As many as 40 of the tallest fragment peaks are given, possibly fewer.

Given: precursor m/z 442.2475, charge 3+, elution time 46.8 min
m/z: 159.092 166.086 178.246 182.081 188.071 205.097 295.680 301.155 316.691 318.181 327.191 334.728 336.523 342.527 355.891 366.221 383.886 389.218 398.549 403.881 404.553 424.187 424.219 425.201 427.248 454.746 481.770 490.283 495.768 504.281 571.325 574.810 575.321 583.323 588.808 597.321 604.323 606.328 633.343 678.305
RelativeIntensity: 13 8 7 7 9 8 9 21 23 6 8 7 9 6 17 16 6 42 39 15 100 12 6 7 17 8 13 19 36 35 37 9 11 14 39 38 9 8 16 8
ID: RRYREFVWL, confident, 99%
Monoisotopic mass: 1323.7200 Da | Error: +0.5 ppm | Intensity explained: 28% | Backbone bonds with an ion: 4 of 8 | Residues whose order the peaks leave open: R1-R4, E5-F6
Identified fragments:
m/z 159.092: Imm-W
m/z 316.691: b(4)²⁺
m/z 318.181: y(2)
m/z 454.746: b(6)²⁺
m/z 495.768: b(7)-NH3²⁺
m/z 504.281: b(7)²⁺
m/z 588.808: b(8)-NH3²⁺
m/z 597.321: b(8)²⁺

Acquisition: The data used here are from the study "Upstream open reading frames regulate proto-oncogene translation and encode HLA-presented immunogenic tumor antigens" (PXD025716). Organism of origin: Homo sapiens. Recorded for this sample: material: CD34-enriched hematopoietic progenitor cells from mobilized blood; clinical group: benign (no hematological malignancy); extract: HLA class I peptides (W6/32 immunoaffinity); method: nano-LC-MS/MS, Orbitrap Fusion Lumos, CID, positive. The peptides were measured without protease digestion. These are CID spectra.